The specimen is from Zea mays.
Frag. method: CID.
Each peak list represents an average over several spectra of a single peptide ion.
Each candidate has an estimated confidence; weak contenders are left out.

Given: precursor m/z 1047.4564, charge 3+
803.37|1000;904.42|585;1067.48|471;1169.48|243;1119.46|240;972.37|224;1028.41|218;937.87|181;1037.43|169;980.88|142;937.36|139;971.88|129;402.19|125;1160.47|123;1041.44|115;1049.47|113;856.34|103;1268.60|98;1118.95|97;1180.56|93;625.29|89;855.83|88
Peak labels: 803.37 y8, 402.19 y8++, 904.42 y9, 1067.48 y10, 1180.56 y11, 855.83 b15++, 937.36 b16++, 980.88 b17++, 1037.43 b18++, 1118.95 b19++, 1169.48 b20++, 1049.47 y10-H2O, 625.29 y12-H2O++, 971.88 b17-H2O++, 972.37 b17-NH3++, 1028.41 b18-H2O++, 1160.47 b20-H2O++, 1041.44 parent-H2O+++, 856.34 b15++ 13C, 937.87 b16++ 13C, 1119.46 b19++ 13C
Match: AMSYAMNHEFGDIDQYSIYTPSC[Carbamidomethyl]AAAAR
Est. probability: 0.60
Lower-ranked matches: none of these (confidence 0.40)